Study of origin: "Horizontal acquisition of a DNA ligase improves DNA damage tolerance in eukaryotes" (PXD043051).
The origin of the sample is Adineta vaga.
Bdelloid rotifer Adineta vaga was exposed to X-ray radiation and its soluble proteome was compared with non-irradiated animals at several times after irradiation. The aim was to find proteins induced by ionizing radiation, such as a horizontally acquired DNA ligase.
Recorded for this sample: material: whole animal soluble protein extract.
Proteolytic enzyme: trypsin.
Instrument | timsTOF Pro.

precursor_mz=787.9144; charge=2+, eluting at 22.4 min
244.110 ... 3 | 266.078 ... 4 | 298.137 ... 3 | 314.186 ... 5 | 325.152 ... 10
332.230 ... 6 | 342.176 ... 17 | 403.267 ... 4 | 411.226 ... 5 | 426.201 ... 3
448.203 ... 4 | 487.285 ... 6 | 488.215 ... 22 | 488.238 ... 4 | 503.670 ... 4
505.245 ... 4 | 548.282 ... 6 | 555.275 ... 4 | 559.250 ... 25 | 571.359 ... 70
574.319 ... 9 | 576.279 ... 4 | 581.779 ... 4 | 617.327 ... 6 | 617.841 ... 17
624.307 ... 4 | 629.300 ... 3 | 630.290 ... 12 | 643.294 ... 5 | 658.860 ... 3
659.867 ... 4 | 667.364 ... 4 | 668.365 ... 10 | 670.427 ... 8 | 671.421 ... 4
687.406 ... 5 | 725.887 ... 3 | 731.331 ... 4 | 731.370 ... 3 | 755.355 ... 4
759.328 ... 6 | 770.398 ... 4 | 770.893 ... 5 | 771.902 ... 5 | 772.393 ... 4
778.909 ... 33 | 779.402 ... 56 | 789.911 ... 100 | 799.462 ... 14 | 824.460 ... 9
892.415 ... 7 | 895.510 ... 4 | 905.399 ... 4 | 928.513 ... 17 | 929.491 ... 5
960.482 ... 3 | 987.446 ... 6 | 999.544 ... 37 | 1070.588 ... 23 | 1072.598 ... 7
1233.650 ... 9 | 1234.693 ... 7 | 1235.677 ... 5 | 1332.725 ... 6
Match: QNVYAAEEVPAAGKK 99%
Molecular formula: C69H111N19O23
Calculated monoisotopic mass: 1573.8100 Da
Mass error: +2.7 ppm
Termini: one end was not made by the enzyme
Stretches of unproven order: Q1-N2, P10-A11, G13-K15
Identified fragments:
- y3, 332.230
- y4, 403.267
- y6, 571.359
- y7, 670.427
- y8, 799.462
- y9, 928.513
- y10, 999.544
- y11, 1070.588
- y12, 1233.650
- y12 2+, 617.327
- y13, 1332.725
- b3, 342.176
- b4, 505.245
- b5, 576.279
- b8, 905.399
- b3-NH3, 325.152
- b4-NH3, 488.215
- b5-NH3, 559.250
- b6-H2O, 629.300
- b6-NH3, 630.290
- b7-NH3, 759.328
- b9-NH3, 987.446
- a3, 314.186
- a5, 548.282
- parent-H2O 2+, 778.909
- parent-NH3 2+, 779.402